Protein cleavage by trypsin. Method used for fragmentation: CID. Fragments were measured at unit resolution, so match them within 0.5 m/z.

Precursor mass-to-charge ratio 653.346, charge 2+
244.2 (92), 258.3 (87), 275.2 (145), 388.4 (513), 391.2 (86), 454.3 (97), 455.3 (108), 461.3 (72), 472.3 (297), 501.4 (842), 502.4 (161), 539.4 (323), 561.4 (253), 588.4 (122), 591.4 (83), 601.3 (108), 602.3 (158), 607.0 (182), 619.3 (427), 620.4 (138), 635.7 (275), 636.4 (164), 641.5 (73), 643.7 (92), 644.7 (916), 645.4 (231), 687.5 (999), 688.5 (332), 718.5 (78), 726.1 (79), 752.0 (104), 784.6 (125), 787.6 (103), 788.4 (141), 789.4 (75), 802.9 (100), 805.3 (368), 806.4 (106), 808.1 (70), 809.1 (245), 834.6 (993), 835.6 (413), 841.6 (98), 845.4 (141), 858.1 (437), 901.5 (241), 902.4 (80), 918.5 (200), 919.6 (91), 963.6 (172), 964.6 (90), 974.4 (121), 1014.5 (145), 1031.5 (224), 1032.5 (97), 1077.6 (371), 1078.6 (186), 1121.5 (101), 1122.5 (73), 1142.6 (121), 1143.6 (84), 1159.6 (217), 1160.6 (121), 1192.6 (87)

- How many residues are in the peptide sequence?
  Residue count: 10.

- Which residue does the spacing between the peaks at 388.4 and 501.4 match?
  gap=113.0; residue=leucine or isoleucine (L/I); residue mass=113.1

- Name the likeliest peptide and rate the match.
  LDNEFWLLQK
Certainty: very high

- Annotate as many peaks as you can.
  y5 at 687.5 | y6 at 834.6 | parent-H2O++ at 644.7 | y4 at 501.4 | y3 at 388.4 | b5 at 619.3 | y6 13C at 835.6 | y8 at 1077.6 | b6 at 805.3 | y5 13C at 688.5 | y8++ at 539.4 | b4 at 472.3 | b7-NH3 at 901.5 | b8 at 1031.5 | b9 at 1159.6 | b7 at 918.5 | y8 13C at 1078.6 | y7 at 963.6 | y4 13C at 502.4 | b5-NH3 at 602.3 | b8-NH3 at 1014.5 | y2 at 275.2 | b6-NH3 at 788.4 | b5 13C at 620.4 | b9-NH3 at 1142.6 | b9 13C at 1160.6 | b4-NH3 at 455.3 | b5-H2O at 601.3 | b6 13C at 806.4 | b8 13C at 1032.5 | b4-H2O at 454.3 | b7 13C at 919.6 | y7 13C at 964.6 | y9 at 1192.6 | b9-NH3 13C at 1143.6 | b7-NH3 13C at 902.4 | b6-NH3 13C at 789.4

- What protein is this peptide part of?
  Transmembrane protein 143 (A0A8W8JR26), residues 161 to 170 (not unique: other genes encoding it, 2).